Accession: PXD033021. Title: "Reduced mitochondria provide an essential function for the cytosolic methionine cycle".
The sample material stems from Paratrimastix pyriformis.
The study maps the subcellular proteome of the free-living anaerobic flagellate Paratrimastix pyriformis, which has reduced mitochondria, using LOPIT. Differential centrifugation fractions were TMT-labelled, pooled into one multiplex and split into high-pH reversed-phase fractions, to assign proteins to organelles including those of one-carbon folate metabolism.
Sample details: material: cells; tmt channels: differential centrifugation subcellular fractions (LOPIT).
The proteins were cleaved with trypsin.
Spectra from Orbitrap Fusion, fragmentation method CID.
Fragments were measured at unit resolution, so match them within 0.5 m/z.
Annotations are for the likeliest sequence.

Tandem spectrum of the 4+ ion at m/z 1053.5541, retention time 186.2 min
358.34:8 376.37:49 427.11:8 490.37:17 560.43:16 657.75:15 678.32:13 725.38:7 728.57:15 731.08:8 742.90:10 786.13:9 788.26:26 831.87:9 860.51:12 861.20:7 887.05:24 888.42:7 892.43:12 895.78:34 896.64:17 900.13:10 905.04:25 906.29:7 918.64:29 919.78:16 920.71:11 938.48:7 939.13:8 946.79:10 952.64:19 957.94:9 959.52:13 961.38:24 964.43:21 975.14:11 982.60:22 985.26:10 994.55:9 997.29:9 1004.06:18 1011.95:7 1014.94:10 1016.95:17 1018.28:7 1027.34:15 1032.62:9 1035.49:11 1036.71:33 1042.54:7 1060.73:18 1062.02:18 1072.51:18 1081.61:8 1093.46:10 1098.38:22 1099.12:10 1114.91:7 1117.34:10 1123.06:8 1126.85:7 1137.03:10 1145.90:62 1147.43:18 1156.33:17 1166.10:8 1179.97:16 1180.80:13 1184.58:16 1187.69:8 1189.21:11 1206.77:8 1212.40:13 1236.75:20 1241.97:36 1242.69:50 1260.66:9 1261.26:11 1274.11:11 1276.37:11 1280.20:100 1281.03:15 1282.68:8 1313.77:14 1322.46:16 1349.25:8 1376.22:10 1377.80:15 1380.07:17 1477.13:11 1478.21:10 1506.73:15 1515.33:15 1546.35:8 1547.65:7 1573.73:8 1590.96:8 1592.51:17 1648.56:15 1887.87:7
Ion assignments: 376.37 [y1] | 560.43 [y3] | 918.64 [y7] | 1062.02 [y18++] | 1145.90 [y20++] | 1376.22 [y24++] | 982.60 [b8] | 1184.58 [b10] | 1313.77 [b11] | 1477.13 [b26++] | 1590.96 [b28++] | 358.34 [y1-H2O] | 1126.85 [y9-H2O] | 1242.69 [y10-NH3] | 725.38 [b5-H2O] | 1036.71 [b18-H2O++] | 728.57 [y12++ or y5-H2O] | 919.78 [y7 iso1]
Best hit: [+229.1629]-LAEISPAAMAEFNSFLPAAWSHANPVDILGDADAIK[+229.1629] [90%]
Modifications: a TMT 6/10/11-plex tag on the N-terminus and a TMT 6/10/11-plex tag on K36 | Molecular formula: C186[13C]8H298N44[15N]2O56S | Calculated mass: 4210.1815 Da | Mass error: +1.4 ppm | Intensity explained: 25% | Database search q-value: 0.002 | Protein: Acetyl-CoA synthetase (PAPYR_1269, A0ABQ8UX06) | Protein positions: 457-492 | Species: Paratrimastix pyriformis | Neutral mass: 4210.187 Da | Order taken from the database: L1-A8, M9-A10, N13-L16, P17-A18, A19-V26, D27-I28, G30-D33, A34-I35